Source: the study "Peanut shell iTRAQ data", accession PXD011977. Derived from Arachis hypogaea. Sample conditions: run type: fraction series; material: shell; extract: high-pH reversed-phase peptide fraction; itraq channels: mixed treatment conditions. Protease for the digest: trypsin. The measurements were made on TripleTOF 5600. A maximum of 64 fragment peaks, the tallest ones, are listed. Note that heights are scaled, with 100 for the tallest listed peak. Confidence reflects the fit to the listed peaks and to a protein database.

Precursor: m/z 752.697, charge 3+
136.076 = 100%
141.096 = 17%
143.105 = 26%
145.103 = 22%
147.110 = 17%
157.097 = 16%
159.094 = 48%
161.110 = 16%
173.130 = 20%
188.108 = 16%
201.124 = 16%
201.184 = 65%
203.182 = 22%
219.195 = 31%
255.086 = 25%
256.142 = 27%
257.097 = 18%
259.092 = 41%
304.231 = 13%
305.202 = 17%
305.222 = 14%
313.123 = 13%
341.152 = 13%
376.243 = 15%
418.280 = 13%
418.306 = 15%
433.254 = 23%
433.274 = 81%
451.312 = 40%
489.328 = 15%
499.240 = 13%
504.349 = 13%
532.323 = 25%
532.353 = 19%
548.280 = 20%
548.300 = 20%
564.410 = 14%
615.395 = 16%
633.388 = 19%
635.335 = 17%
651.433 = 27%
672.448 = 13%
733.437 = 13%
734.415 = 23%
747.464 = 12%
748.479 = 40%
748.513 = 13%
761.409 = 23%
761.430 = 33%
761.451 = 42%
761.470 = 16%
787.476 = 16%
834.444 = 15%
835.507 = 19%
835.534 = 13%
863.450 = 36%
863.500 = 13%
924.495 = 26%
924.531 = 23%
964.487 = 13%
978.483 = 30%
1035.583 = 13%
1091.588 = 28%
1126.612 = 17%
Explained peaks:
| m/z | ion |
|---|---|
| 548.30 | b(3) |
| 635.34 | b(4) |
| 734.42 | y(6) |
| 863.45 | b(6) |
| 964.49 | b(7) |
| 978.48 | y(8) |
| 1091.59 | y(9) |
What it could be:
#1 (itraq8)-GGESIDTNSLDELREGLF - 0.90
Chemical formula: C89[13C]7H154N25[15N]O36
Monoisotopic mass: 2255.1224 Da
Share of listed intensity explained: 11%
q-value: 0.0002
Measured neutral mass: 2255.069 Da